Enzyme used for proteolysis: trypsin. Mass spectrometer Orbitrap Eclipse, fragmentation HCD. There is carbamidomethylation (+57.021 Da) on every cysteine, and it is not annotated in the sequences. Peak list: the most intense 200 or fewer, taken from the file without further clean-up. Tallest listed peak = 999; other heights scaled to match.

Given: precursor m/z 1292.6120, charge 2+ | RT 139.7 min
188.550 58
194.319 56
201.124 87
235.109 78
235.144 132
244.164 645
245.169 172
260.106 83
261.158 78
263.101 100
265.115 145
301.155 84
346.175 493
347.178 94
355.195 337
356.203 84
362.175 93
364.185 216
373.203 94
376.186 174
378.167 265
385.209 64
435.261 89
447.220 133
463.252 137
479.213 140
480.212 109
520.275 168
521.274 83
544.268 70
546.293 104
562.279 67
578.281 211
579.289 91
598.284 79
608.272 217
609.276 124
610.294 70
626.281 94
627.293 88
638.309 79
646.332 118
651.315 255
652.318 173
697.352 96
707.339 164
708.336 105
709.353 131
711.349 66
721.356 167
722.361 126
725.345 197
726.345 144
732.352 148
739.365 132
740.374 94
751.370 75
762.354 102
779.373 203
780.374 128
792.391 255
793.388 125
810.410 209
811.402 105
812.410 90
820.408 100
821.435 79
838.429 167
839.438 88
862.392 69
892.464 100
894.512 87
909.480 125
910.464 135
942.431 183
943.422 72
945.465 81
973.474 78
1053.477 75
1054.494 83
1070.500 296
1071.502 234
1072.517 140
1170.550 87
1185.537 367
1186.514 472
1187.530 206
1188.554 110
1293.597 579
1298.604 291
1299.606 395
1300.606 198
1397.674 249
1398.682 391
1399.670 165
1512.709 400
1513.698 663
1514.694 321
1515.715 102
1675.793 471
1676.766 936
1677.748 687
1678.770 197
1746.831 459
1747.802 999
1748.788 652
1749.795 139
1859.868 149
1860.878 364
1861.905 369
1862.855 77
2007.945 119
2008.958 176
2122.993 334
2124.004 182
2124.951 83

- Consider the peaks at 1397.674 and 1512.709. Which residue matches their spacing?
  Peak-to-peak difference 115.035; matches aspartate (D), residue mass 115.027.

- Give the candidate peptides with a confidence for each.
  VTYVDFLAYDVLDQYQMFEPK - secure, 99%

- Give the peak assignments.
  244.16  y2
346.18  b3-18
1675.79  y13
1746.83  y14
1512.71  y12
1299.61  y10 M+1
1398.68  y11 M+1
1185.54  y9
355.20  y3-18
1070.50  y8
1298.60  y10
378.17  int. YVD
651.32  y5
1397.67  y11
1071.50  y8 M+1
364.19  b3
578.28  b5
779.37  y6
1300.61  y10 M+2
725.35  b6
942.43  y7
376.19  int. DFL
652.32  y5 M+1
245.17  y2 M+1
520.28  y4
838.43  b7
707.34  b6-18
1859.87  y15
726.35  b6 M+1
479.21  int. TYVD
463.25  b4
447.22  int. DFLA
780.37  y6 M+1
909.48  b8
708.34  b6-18 M+1
762.35  y6-17
820.41  b7-18
697.35  a6
347.18  b3-18 M+1
373.20  y3
579.29  b5 M+1
435.26  a4
839.44  b7 M+1
201.12  b2
521.27  y4 M+1
1053.48  y8-17

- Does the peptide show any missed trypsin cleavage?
  Missed cleavages: none.